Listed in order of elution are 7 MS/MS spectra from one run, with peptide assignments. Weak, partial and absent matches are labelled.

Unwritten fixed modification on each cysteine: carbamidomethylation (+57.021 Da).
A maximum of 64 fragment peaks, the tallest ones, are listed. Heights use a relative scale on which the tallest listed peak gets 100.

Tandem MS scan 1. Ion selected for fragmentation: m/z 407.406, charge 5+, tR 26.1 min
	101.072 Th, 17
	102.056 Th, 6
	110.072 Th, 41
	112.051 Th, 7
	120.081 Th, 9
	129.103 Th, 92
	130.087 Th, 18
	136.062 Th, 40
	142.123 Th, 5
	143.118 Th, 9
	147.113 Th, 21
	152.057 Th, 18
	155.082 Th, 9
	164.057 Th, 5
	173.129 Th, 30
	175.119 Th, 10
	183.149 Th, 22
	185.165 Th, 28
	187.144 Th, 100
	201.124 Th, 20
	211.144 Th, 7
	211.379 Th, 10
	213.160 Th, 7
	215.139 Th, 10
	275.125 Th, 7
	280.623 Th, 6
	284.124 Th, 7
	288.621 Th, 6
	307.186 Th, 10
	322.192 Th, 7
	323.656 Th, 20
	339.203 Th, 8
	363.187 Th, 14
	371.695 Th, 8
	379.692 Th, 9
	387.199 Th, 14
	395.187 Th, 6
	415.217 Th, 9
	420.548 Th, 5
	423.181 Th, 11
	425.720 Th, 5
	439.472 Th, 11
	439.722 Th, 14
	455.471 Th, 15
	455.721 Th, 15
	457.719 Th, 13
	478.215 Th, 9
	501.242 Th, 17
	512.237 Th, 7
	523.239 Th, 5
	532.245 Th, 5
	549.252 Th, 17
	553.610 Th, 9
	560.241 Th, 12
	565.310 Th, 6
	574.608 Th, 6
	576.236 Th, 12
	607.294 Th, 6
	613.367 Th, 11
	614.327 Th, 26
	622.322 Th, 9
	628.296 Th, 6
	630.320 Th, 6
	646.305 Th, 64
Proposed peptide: TLPGMHHPIQM[Oxidation]KPADSEK
Match confidence: 0.50
Competing matches: TLPGM[Oxidation]HHPIQMKPADSEK (0.40)
Explained peaks, assuming the first: 101.072 (imm(Q)), 102.056 (imm(E)), 110.072 (imm(H)), 129.103 (y1-H2O), 130.087 (y1-NH3), 147.113 (y1), 187.144 (a2), 215.139 (b2), 284.124 (PAD internal), 323.656 (y6++), 339.203 (PIQ internal), 363.187 (y3), 420.548 (y11+++), 423.181 (PGMH internal), 478.215 (y4), 549.252 (y5), 560.241 (PGMHH internal), 574.608 (y15+++), 628.296 (y6-H2O), 630.320 (y11++), 646.305 (y6)

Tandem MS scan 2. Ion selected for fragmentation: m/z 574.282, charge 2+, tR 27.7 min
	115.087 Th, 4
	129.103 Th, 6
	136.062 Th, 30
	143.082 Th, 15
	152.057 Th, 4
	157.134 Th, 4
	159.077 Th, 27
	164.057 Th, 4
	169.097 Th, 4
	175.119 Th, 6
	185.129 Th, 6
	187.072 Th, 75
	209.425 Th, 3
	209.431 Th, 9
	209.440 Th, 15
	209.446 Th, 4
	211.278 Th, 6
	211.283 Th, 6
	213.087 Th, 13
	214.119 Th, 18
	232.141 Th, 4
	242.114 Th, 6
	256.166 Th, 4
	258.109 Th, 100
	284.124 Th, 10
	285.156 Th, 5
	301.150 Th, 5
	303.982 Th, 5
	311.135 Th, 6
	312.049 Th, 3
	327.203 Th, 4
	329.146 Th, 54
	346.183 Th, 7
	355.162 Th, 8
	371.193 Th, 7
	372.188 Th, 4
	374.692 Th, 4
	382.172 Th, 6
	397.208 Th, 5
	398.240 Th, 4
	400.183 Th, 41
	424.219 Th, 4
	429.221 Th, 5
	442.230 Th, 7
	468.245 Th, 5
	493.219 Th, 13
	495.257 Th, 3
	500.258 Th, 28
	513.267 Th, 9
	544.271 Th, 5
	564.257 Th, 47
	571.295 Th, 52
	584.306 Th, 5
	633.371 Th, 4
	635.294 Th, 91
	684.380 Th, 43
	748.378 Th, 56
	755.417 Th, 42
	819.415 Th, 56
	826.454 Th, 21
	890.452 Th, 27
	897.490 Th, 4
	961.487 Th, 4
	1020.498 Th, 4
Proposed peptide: DAAAALAAM[Oxidation]NGR
Match confidence: 0.99
Calculated mass: 1146.5452 Da | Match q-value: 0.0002
Explained peaks: 115.087 (AA-CO internal), 143.082 (AA internal), 157.134 (AL-CO internal), 159.077 (a2), 175.119 (y1), 185.129 (AL internal), 187.072 (b2), 214.119 (AAA internal), 232.141 (y2), 256.166 (AAL internal), 258.109 (b3), 285.156 (AAAA internal), 301.150 (a4), 311.135 (b4-H2O), 327.203 (AAAL internal), 329.146 (b4), 346.183 (y3), 372.188 (a5), 374.692 (y7++), 382.172 (b5-H2O), 400.183 (b5), 429.221 (y4-CH4SO), 493.219 (y4), 495.257 (b6-H2O), 500.258 (y5-CH4SO), 513.267 (b6), 564.257 (y5), 571.295 (y6-CH4SO), 584.306 (b7), 635.294 (y6), 684.380 (y7-CH4SO), 748.378 (y7), 755.417 (y8-CH4SO), 819.415 (y8), 826.454 (y9-CH4SO), 890.452 (y9), 897.490 (y10-CH4SO), 961.487 (y10)

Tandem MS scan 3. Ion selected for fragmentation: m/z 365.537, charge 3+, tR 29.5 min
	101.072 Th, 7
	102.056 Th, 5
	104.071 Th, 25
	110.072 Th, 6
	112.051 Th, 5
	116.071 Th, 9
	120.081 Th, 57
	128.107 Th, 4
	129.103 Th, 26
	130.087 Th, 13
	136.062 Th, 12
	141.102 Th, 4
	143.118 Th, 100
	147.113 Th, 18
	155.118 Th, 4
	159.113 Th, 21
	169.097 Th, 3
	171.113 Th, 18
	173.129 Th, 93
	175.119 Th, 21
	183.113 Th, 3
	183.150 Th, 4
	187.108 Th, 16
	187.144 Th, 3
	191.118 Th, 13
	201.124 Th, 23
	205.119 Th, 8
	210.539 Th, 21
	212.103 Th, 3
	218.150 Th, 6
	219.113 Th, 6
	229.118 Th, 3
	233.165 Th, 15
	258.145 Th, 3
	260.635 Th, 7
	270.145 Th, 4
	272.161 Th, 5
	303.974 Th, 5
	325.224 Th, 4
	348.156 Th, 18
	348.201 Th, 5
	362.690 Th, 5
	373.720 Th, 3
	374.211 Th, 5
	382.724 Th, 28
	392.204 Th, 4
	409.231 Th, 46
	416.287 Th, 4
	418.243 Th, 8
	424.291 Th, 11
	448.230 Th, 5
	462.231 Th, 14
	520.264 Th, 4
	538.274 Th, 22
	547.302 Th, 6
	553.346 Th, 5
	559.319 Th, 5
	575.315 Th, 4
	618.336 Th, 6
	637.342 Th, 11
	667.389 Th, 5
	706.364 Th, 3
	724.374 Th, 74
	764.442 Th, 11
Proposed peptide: GITVSVEPHR
Match confidence: 0.99
Calculated mass: 1093.5880 Da | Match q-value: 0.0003
Explained peaks: 102.056 (imm(E)), 110.072 (imm(H)), 143.118 (a2), 171.113 (b2), 175.119 (y1), 205.119 (y3++), 260.635 (y4-H2O++), 272.161 (b3), 362.690 (y6++), 392.204 (y3-NH3), 409.231 (y3), 520.264 (y4-H2O), 538.274 (y4), 637.342 (y5), 706.364 (y6-H2O), 724.374 (y6)
Looks chimeric with: IFAPNHVVAK/3 at m/z 365.88, with 147.113 (y1), 218.150 (y2), 416.287 (y4), 553.346 (y5), 667.389 (y6), 764.442 (y7)

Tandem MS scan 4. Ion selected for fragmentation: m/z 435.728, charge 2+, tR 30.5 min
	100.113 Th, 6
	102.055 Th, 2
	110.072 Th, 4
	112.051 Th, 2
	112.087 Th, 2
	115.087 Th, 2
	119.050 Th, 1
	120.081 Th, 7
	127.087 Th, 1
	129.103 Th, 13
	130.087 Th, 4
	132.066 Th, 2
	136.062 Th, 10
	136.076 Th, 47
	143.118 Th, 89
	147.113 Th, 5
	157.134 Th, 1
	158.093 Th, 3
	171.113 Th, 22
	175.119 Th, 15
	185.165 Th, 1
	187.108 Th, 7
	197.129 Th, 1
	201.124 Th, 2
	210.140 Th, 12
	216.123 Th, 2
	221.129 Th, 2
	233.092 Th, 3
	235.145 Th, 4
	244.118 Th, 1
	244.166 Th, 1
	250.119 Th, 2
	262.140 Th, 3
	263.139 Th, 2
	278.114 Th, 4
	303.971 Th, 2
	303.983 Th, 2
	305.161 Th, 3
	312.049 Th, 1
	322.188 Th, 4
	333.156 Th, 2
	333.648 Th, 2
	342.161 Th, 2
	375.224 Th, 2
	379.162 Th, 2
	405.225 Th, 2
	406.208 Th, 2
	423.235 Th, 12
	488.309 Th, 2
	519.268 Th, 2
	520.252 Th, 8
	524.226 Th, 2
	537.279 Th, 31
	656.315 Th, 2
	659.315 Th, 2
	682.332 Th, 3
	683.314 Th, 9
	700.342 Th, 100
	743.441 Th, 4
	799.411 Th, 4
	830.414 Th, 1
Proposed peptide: AVYNTFR
Match confidence: 0.99
Calculated mass: 869.4396 Da | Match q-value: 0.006
Explained peaks: 112.087 (imm(R-NH3)), 120.081 (imm(F)), 136.076 (imm(Y)), 143.118 (a2), 158.093 (y1-NH3), 171.113 (b2), 175.119 (y1), 235.145 (VY-CO internal), 250.119 (YN-CO internal), 263.139 (VY internal), 278.114 (YN internal), 305.161 (y2-NH3), 322.188 (y2), 342.161 (y5-NH3++), 379.162 (YNT internal), 405.225 (y3-H2O), 406.208 (y3-NH3), 423.235 (y3), 519.268 (y4-H2O), 520.252 (y4-NH3), 537.279 (y4), 682.332 (y5-H2O), 683.314 (y5-NH3), 700.342 (y5), 799.411 (y6)

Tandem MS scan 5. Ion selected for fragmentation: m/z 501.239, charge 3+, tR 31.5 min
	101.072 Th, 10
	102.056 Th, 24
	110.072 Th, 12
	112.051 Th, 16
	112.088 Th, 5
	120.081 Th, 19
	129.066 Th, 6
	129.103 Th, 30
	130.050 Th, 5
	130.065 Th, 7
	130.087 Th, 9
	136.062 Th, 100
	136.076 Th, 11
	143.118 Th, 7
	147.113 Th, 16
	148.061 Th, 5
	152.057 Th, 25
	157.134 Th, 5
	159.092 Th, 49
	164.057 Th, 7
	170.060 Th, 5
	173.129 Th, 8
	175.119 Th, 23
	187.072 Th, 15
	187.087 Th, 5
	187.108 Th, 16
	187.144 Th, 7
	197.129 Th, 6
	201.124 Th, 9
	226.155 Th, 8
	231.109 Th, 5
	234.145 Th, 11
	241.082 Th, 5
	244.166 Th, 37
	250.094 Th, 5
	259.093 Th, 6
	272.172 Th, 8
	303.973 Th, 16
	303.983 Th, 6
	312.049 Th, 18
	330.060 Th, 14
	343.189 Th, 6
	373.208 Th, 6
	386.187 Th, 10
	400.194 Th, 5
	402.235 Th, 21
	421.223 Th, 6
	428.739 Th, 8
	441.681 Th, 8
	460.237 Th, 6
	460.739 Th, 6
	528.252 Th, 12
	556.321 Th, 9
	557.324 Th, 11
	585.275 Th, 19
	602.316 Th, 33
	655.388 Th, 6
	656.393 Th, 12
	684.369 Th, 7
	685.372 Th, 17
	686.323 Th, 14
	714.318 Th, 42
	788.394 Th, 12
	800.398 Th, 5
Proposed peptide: GRGEGAGEWGSDVPK
Match confidence: 0.99
Calculated mass: 1500.6957 Da | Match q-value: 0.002
Explained peaks: 102.056 (imm(E)), 112.088 (imm(R-NH3)), 129.103 (y1-H2O), 130.087 (y1-NH3), 147.113 (y1), 159.092 (imm(W)), 226.155 (y2-H2O), 244.166 (y2), 386.187 (y7-NH3++), 400.194 (b4), 528.252 (b6), 585.275 (b7), 602.316 (y6), 686.323 (a8), 714.318 (b8), 788.394 (y7)

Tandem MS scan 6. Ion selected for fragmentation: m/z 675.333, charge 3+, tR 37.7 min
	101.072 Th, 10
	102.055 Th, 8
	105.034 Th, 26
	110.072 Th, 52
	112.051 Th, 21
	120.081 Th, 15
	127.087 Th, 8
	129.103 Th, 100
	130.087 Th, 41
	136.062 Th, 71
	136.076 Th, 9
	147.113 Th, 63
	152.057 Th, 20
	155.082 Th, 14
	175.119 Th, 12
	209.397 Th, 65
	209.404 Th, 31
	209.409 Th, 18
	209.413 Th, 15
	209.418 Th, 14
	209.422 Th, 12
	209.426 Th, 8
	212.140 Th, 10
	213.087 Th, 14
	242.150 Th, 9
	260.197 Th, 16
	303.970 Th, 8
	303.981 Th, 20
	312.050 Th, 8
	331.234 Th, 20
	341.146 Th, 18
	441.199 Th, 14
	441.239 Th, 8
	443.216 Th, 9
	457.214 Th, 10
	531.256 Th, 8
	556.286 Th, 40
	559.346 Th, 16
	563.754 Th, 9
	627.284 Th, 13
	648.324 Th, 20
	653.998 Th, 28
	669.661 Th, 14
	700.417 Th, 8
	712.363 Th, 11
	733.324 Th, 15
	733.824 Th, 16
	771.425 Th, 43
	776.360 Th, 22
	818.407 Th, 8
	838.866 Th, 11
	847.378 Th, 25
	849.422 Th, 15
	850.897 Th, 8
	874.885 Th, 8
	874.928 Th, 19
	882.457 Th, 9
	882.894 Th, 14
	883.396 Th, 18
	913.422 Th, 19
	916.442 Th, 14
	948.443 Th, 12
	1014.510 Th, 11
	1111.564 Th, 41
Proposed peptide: KM[Oxidation]NGTLDHPDQPDLDAIK
Match confidence: 0.99
Calculated mass: 2022.9681 Da | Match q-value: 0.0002
Explained peaks: 101.072 (imm(Q)), 110.072 (imm(H)), 129.103 (y1-H2O), 130.087 (y1-NH3), 147.113 (y1), 212.140 (b2-CH4SO), 213.087 (PD internal), 260.197 (y2), 331.234 (y3), 341.146 (PDQ internal), 441.199 (PDLD internal), 441.239 (y8-H2O++), 457.214 (b8++), 556.286 (y10++), 559.346 (y5), 627.284 (b11++), 653.998 (precursor-CH4SO+++), 669.661 (precursor-NH3+++), 712.363 (b7-CH4SO), 733.324 (b13++), 733.824 (b13++ isotope), 771.425 (y7), 776.360 (b7), 838.866 (b15-NH3++), 847.378 (b15++), 849.422 (b8-CH4SO), 874.928 (y16++), 882.457 (y8-NH3), 882.894 (b16++), 883.396 (b16++ isotope), 913.422 (b8), 916.442 (y17-CH4SO++), 948.443 (y17++), 1014.510 (y9), 1111.564 (y10)

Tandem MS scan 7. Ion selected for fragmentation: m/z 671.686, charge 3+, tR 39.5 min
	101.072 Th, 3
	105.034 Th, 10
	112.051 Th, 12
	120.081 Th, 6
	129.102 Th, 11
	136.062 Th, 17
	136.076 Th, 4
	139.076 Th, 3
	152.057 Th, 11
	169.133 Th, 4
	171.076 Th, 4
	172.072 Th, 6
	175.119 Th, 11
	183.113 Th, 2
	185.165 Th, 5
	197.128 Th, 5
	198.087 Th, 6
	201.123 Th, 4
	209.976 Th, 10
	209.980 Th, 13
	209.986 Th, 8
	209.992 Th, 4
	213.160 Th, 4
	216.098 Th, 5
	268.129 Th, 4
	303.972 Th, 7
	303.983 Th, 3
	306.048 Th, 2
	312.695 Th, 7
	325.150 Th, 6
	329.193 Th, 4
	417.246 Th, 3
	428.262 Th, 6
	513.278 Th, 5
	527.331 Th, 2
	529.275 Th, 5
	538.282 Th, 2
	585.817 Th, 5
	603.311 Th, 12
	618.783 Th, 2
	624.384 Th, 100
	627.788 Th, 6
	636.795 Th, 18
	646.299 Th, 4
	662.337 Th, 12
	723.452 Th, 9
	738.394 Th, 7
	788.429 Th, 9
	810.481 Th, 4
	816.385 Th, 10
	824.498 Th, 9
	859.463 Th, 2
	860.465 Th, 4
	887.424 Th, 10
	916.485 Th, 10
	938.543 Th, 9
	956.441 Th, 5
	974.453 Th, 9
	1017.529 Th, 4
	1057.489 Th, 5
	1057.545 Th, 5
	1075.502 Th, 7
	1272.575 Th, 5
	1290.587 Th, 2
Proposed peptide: ERNLSTDASTNTVPVVGPR
Match confidence: 0.99
Calculated mass: 2012.0287 Da | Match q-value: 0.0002
Explained peaks: 169.133 (VP-CO internal), 175.119 (y1), 183.113 (LS-H2O internal), 197.128 (VP internal), 198.087 (TN-H2O internal), 201.123 (LS internal), 216.098 (TN internal), 312.695 (y6++), 329.193 (y3), 428.262 (y4), 513.278 (b4), 527.331 (y5), 624.384 (y6), 636.795 (b12-H2O++), 723.452 (y7), 816.385 (b7), 824.498 (y8), 887.424 (b8), 938.543 (y9), 956.441 (b9-H2O), 974.453 (b9), 1057.489 (b10-H2O), 1075.502 (b10), 1272.575 (b12-H2O), 1290.587 (b12)

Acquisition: In terms of species, the sample is from Mus musculus. Sample details: material: brain hemisphere dissociated cells; genotype: wild type (R6/2 littermate); treatment: UV cross-linked (254 nm); extract: oligo(dT) pull-down of RNA-bound peptides; method: Q Exactive HF, C18 nanoLC, DDA. Protein digestion was performed with trypsin. Fragmented by HCD.